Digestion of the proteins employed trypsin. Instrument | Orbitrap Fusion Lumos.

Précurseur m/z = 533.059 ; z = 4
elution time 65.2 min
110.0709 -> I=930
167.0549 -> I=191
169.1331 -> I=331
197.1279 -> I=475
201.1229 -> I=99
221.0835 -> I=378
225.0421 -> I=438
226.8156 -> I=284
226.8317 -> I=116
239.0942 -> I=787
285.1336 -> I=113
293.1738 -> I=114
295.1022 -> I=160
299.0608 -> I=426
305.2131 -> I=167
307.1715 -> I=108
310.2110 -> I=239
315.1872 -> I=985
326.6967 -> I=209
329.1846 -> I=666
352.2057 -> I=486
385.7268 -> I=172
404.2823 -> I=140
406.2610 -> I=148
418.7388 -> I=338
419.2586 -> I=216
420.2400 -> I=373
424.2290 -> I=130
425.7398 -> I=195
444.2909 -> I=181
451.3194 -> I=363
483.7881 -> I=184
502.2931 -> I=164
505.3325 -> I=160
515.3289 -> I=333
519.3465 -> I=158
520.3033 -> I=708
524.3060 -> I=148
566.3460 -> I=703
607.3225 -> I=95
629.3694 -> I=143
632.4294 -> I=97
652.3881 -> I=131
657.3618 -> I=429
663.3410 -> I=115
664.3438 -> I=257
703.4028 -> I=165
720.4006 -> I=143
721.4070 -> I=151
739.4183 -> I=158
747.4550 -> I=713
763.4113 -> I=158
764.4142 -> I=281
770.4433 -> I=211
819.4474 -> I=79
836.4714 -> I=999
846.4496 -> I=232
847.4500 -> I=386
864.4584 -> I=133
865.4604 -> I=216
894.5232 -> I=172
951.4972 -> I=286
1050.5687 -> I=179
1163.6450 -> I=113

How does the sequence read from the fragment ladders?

Taking the precursor at m/z 533.059 with its charge of 4+, we get a neutral mass of 2128.207 Da.

y-ion ladder, read starting at the C-terminus, from H2O plus a proton (19.018):
y ion 444.2909: +425.2731 = residues left unassigned
y ion 515.3289: +71.0380 = A
y ion 652.3881: +137.0592 = H
y ion 739.4183: +87.0302 = S
y ion 836.4714: +97.0531 = P
y ion 951.4972: +115.0258 = D
y ion 1050.5687: +99.0715 = V
y ion 1163.6450: +113.0763 = L/I
From the end of the y ladder to the whole peptide (MH+): 965.57 = residues left unassigned

Here is the b series, read from the N-terminus and starting from a proton (1.007):
b1 419.2586: +418.2513 = N with the terminal +304.21
b2 520.3033: +101.0447 = T
b3 657.3618: +137.0585 = H
b4 770.4433: +113.0815 = L/I

The complement of y 1163.6450 lies 196.13 from b 770.4433: a gap that may be P + V (this step gives no order)

Sequence with mass gaps: [+304.2071]-NTHL[196.13]LVDPSHA[425.2731]. L stands for leucine or isoleucine, which have the same mass.

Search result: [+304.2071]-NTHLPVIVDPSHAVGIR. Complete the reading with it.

- PV: calculated 196.121, observed 196.13
- VGIR: calculated 425.275, observed 425.2731
Peptide mass: 2128.208 Da (calculated).

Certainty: firm
Marked peaks: 110.0709 [imm(H)] | 305.2131 [cleaved tag] | 310.2110 [LPV internal] | 326.6967 [y6^2] | 329.1846 [b3^2] | 385.7268 [b4^2] | 418.7388 [y8^2] | 419.2586 [b1] | 425.7398 [b5-NH3^2] | 444.2909 [y4] | 483.7881 [b6^2] | 502.2931 [b2-H2O] | 515.3289 [y5] | 520.3033 [b2] | 524.3060 [PVIVD internal] | 629.3694 [a3] | 652.3881 [y6] | 657.3618 [b3] | 721.4070 [y7-H2O] | 739.4183 [y7] | 770.4433 [b4] | 819.4474 [y8-NH3] | 836.4714 [y8] | 951.4972 [y9] | 1050.5687 [y10] | 1163.6450 [y11]